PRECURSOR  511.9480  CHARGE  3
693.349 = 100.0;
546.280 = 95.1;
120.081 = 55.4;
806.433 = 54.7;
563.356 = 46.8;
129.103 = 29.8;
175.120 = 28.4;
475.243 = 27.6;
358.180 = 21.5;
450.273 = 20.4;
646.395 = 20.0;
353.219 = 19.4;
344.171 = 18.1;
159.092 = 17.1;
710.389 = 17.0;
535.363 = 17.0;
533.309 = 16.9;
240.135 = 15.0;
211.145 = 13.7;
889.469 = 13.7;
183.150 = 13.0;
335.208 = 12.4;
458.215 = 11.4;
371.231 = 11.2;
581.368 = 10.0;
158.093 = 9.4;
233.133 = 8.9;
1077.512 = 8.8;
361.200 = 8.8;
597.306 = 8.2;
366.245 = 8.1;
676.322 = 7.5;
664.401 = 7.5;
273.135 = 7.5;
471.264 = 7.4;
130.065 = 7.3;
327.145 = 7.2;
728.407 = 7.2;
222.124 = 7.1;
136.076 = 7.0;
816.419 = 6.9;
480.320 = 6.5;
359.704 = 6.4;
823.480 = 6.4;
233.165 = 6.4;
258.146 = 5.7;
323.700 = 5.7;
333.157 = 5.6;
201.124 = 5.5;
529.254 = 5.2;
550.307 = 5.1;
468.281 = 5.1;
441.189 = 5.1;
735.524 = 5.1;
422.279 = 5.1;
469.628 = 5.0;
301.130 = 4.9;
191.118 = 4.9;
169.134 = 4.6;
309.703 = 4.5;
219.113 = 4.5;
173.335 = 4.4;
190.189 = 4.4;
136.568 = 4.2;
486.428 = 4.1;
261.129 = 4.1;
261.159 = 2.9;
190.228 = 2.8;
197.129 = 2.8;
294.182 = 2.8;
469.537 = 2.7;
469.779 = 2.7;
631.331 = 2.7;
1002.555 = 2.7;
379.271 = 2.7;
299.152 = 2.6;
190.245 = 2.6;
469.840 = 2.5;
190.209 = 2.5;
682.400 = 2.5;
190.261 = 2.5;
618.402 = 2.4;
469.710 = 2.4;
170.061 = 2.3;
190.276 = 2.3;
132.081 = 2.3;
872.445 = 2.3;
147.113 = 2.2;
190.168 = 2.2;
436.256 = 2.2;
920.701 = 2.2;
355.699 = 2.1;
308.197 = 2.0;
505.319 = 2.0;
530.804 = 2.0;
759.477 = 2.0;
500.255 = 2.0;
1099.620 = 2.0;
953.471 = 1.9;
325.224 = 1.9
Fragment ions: [(175.120, "y1 +R"), (361.200, "y2 +W"), (475.243, "y3 +N"), (546.280, "y4 +A"), (693.349, "y5 +F"), (806.433, "y6 +I"), (953.471, "y7 +M(+15.99)"), (258.146, "b2 +EK"), (371.231, "b3 +L"), (468.281, "b4 +P"), (581.368, "b5 +L"), (728.407, "b6 +M(+15.99)"), (158.093, "y1-NH3"), (344.171, "y2-NH3"), (458.215, "y3-NH3"), (529.254, "y4-NH3"), (676.322, "y5-NH3"), (889.469, "y7-CH4SO"), (1002.555, "y8-CH4SO"), (240.135, "b2-H2O"), (353.219, "b3-H2O"), (450.273, "b4-H2O"), (563.356, "b5-H2O"), (664.401, "b6-CH4SO"), (710.389, "b6-H2O"), (355.699, "b6-H2O^2"), (823.480, "b7-H2O"), (183.150, "int LP-CO"), (191.118, "int FA-CO"), (211.145, "int LP"), (219.113, "int FA"), (233.133, "int LM(+15.99)-CO"), (233.165, "int IF-CO"), (261.129, "int LM(+15.99)"), (261.159, "int IF"), (273.135, "int NW-CO"), (301.130, "int NW"), (333.157, "int FAN"), (358.180, "int PLM(+15.99)"), (471.264, "int LPLM(+15.99)"), (120.081, "imm F"), (159.092, "imm W")]
Peptide: EKLPLM(+15.99)IFANWR [firm]
Modifications: oxidation on M6; Molecular formula: C72H112N18O17S; Calculated mass: 1532.8174 Da; Matched intensity: 71%; Bond coverage: 10 of 11; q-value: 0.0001; Source protein: Acetyl-CoA carboxylase 2 (ACACB, O00763); Location: 2147-2158; Protein's organism: Homo sapiens; Measured neutral mass: 1532.822 Da; Residues the ladder does not order: E1-K2

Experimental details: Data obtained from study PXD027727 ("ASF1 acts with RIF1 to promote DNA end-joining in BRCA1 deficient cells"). Material from Homo sapiens was analysed. The sample: strain: HEK293T; material: cells; genotype: SFB tag knock-in at endogenous RIF1 N-terminus; treatment: bait: SFB-RIF1; extract: soluble fraction, tandem affinity purification. The proteins were cleaved with trypsin. Fragmentation: HCD; instrument: Q Exactive HF.